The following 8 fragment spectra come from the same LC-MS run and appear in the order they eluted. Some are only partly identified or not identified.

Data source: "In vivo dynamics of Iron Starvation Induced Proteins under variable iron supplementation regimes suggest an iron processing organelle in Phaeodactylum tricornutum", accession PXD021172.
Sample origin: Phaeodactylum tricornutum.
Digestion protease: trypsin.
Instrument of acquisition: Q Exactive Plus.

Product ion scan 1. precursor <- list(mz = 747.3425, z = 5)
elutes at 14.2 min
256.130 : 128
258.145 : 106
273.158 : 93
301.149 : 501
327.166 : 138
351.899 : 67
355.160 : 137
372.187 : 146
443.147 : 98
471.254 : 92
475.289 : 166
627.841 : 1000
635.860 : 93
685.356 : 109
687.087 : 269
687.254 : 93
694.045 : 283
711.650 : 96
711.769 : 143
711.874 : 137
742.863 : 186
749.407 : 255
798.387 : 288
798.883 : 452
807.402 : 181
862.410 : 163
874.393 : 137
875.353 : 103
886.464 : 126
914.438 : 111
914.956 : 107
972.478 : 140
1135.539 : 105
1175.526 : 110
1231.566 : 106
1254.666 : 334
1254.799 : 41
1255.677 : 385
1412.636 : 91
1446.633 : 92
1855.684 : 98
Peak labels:
  475.289 y4
  749.407 y6
  886.464 y7
  1254.666 y11
  627.841 y11++
  685.356 y12++
  742.863 y13++
  914.438 y16++
  301.149 b3
  372.187 b4
  471.254 b5
  972.478 b9
  1231.566 b12
  1446.633 b14
  258.145 y2-NH3
  798.387 y14-NH3++
  862.410 y15-NH3++
  355.160 b4-NH3
  273.158 a3
  798.883 y14-NH3++ iso1
  1255.677 y11 iso1
Proposed peptides:
  SNVAVSREESDGNTSGNSNSQQDDPSLAHHHSIQK, probability 90%
Molecular formula: C148H234N52O62
Precursor mass error: +0.1 ppm
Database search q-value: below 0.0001

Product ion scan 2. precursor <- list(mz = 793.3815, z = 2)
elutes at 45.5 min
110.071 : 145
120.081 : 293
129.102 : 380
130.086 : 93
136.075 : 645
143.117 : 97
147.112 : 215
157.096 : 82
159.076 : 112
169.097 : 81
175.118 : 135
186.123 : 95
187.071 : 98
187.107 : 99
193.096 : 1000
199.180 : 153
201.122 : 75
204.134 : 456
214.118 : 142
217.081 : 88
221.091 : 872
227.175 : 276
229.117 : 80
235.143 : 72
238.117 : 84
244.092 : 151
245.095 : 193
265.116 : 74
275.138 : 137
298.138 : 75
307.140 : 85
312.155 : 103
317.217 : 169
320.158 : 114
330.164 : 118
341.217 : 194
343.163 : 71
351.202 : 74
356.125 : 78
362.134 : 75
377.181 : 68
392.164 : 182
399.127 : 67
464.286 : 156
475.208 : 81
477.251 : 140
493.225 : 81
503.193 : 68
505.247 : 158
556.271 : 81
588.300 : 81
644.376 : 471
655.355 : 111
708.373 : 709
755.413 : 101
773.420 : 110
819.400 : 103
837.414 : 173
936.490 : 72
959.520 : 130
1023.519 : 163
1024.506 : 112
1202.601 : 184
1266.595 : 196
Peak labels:
  147.112 y1
  204.134 y2
  317.217 y3
  464.286 y4
  708.373 y6
  837.414 y7
  936.490 y8
  1023.519 y9
  1266.595 y12
  221.091 b2
  320.158 b3
  377.181 b4
  129.102 y1-H2O
  130.086 y1-NH3
  186.123 y2-H2O
  187.107 y2-NH3
  644.376 y6-CH4SO
  773.420 y7-CH4SO
  819.400 y7-H2O
  959.520 y9-CH4SO
  1202.601 y12-CH4SO
  193.096 a2
  157.096 VG internal
  159.076 GE-CO internal
  187.071 GE internal
  201.122 VE-CO internal
  214.118 VGG internal
  217.081 ES internal
  229.117 VE internal
  244.092 GGE internal
  245.095 PM[+15.9949] internal
  343.163 VGGE internal
  392.164 PM[+15.9949]F internal
  505.247 PM[+15.9949]FI internal
  120.081 imm F
  136.075 imm Y
Proposed peptides:
  GYVGGESVEPM[+15.9949]FIGK, probability 99%
Molecular formula: C71H108N16O23S
Precursor mass error: -0.6 ppm
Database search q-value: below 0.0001

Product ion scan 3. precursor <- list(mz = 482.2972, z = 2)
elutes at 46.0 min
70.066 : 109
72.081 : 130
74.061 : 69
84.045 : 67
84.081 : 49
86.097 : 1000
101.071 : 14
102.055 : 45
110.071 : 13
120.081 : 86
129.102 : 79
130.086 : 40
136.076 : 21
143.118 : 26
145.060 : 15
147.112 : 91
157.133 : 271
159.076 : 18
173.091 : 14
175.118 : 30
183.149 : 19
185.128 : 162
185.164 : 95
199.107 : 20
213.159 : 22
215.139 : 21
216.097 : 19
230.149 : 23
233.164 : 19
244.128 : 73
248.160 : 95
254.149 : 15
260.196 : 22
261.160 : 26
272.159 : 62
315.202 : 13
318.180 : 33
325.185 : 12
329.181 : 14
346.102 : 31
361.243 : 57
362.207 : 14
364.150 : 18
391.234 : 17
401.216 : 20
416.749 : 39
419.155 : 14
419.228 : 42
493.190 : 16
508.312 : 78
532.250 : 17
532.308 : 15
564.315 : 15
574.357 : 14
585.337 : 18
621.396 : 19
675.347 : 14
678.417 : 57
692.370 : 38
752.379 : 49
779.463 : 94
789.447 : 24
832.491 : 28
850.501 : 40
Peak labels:
  147.112 y1
  248.160 y2
  361.243 y3
  508.312 y4
  621.396 y5
  678.417 y6
  779.463 y7
  850.501 y8
  185.128 b2
  129.102 y1-H2O
  130.086 y1-NH3
  230.149 y2-H2O
  832.491 y8-H2O
  416.749 y8-H2O++
  325.185 b4-H2O
  585.337 b6-H2O
  157.133 a2
  159.076 TG internal
  173.091 AT internal
  215.139 LT internal
  233.164 IF-CO internal
  254.149 TGI-H2O internal
  261.160 IF internal
  272.159 TGI internal
  318.180 GIF internal
  362.207 FLT internal
  419.228 TGIF internal
  74.061 imm T
  84.081 imm K-NH3
  86.097 imm L/I
  120.081 imm F
Proposed peptides:
  LATGIFLTK, probability 99%
Molecular formula: C46H78N10O12
Precursor mass error: -0.2 ppm
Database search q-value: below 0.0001

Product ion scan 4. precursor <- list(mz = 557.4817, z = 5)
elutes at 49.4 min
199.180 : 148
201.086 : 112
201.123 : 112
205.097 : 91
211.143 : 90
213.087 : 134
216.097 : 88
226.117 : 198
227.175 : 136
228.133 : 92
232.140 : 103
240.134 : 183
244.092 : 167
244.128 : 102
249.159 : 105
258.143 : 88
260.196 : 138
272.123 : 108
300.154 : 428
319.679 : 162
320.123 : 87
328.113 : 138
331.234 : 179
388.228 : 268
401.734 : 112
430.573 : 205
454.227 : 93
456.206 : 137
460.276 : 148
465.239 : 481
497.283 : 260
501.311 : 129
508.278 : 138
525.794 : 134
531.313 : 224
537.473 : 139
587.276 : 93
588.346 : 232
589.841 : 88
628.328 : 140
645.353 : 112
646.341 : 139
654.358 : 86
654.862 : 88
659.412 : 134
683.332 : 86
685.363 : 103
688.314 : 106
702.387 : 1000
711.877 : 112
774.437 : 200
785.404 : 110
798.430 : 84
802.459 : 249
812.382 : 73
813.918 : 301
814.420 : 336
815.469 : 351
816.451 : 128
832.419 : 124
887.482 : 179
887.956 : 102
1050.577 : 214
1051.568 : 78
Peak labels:
  260.196 y2
  331.234 y3
  460.276 y4
  531.313 y5
  659.412 y6
  774.437 y7
  1050.577 y9
  525.794 y9++
  589.841 y10++
  654.358 y11++
  711.877 y12++
  785.404 y13++
  813.918 y14++
  645.353 y11-H2O++
  272.123 AEA internal
  320.123 GFD internal
  328.113 PDD internal
  454.227 PINE internal
  456.206 PDDK internal
  654.862 y11++ iso1
  814.420 y14++ iso1
Proposed peptides:
  TPDDKPINEFGFDEKYLDKAEAIK, probability 99%
Molecular formula: C126H191N29O42
Precursor mass error: +0.7 ppm
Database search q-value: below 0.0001

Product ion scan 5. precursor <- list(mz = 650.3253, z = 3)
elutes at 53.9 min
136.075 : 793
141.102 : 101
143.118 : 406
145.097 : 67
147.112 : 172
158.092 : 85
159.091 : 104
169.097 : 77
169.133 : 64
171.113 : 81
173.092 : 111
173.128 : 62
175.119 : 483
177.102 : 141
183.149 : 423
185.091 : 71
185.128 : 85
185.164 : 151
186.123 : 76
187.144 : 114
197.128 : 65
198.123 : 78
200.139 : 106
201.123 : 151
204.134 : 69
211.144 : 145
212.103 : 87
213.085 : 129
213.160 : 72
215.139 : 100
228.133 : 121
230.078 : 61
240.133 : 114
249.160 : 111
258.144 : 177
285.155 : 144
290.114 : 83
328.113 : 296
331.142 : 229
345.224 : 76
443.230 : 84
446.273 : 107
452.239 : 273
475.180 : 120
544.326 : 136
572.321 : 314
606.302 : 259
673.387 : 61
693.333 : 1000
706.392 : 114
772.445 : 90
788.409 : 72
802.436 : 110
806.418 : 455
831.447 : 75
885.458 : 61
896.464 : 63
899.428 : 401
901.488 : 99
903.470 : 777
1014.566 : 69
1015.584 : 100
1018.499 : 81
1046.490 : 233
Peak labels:
  175.119 y1
  345.224 y3
  446.273 y4
  606.302 y5
  693.333 y6
  806.418 y7
  903.470 y8
  452.239 y8++
  572.321 b5
  899.428 b8
  1046.490 b9
  158.092 y1-NH3
  788.409 y7-H2O
  885.458 y8-H2O
  443.230 y8-H2O++
  544.326 a5
  1018.499 a9
  143.118 GL-CO internal
  145.097 TA-CO internal
  171.113 GL internal
  173.092 TA internal
  173.128 LS-CO internal
  183.149 LP-CO internal
  185.091 PD-CO internal
  201.123 LS internal
  211.144 LP internal
  213.085 PD internal
  328.113 PDD internal
  331.142 IC[+57.0215]G internal
  475.180 PDDF internal
Proposed peptides:
  KIC[+57.0215]GLPDDFPLSC[+57.0215]TAVR, probability 99%
Molecular formula: C84H137N23O26S2
Precursor mass error: -0.3 ppm
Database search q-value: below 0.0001

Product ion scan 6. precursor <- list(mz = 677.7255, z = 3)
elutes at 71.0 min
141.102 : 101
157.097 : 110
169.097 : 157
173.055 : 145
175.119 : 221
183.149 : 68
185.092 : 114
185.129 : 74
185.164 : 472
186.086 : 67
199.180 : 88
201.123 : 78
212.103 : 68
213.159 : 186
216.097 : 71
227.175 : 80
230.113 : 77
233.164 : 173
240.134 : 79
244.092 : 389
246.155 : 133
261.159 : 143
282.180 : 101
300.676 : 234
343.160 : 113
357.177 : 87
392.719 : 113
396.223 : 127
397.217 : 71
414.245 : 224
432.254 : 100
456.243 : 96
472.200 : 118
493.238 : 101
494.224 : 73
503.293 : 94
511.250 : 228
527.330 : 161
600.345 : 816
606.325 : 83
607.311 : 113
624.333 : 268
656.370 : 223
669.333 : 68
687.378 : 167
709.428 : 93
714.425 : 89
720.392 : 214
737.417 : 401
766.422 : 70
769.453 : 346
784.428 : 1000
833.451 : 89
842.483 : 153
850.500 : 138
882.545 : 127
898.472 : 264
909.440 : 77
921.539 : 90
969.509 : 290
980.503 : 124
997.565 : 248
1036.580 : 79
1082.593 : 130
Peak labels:
  175.119 y1
  432.254 y4
  503.293 y5
  600.345 y6
  300.676 y6++
  687.378 y7
  784.428 y8
  392.719 y8++
  898.472 y9
  969.509 y10
  1082.593 y11
  213.159 b2
  414.245 y4-H2O
  766.422 y8-H2O
  185.164 a2
  141.102 PA-CO internal
  157.097 PS-CO internal
  169.097 PA internal
  185.092 PS internal
  185.129 AL internal
  186.086 AN internal
  199.180 LL-CO internal
  212.103 NP internal
  227.175 LL internal
  240.134 PAA internal
  282.180 PAL internal
  343.160 LND internal
  396.223 PALN internal
  456.243 LNDL internal
  511.250 PALND internal
  624.333 PALNDL internal
Proposed peptides:
  LVPALNDLLIANPSPAAVSR, probability 99%
Molecular formula: C91H155N25O27
Precursor mass error: +1.1 ppm
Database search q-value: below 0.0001

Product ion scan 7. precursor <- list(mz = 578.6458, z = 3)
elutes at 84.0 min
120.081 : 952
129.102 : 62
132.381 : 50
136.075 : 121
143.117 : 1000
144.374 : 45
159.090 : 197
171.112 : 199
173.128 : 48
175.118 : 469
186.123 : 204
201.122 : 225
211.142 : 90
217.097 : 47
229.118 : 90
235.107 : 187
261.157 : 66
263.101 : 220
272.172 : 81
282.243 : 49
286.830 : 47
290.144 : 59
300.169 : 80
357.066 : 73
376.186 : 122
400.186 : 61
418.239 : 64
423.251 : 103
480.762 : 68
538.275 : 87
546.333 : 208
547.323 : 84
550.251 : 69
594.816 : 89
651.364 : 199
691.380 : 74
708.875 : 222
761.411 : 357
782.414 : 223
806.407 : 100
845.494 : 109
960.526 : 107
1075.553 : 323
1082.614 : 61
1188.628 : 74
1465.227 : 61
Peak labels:
  175.118 y1
  290.144 y2
  418.239 y3
  546.333 y4
  845.494 y6
  423.251 y6++
  960.526 y7
  480.762 y7++
  1075.553 y8
  538.275 y8++
  1188.628 y9
  594.816 y9++
  651.364 y10++
  708.875 y11++
  782.414 y12++
  171.112 b2
  300.169 b3-H2O
  143.117 a2
  201.122 DL-CO internal
  229.118 DL internal
  235.107 FD-CO internal
  261.157 IF internal
  263.101 FD internal
  376.186 IFD internal
  120.081 imm F
  159.090 imm W
Proposed peptides:
  GIFDLIDDWLKKDR, probability 99%
Molecular formula: C80H124N20O23
Precursor mass error: +0.4 ppm
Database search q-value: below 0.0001

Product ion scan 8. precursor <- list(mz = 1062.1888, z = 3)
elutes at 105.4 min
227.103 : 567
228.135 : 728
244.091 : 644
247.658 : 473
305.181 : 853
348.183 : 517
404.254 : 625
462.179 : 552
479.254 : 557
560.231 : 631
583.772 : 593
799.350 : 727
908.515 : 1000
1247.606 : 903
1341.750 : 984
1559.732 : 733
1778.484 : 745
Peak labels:
  305.181 y3
  404.254 y4
  908.515 y8
  228.135 b2
  1247.606 b11
  244.091 DGA internal
Proposed peptides:
  QVEWAVGTNYVWVDGADASEVYIIDVGTK, probability 60%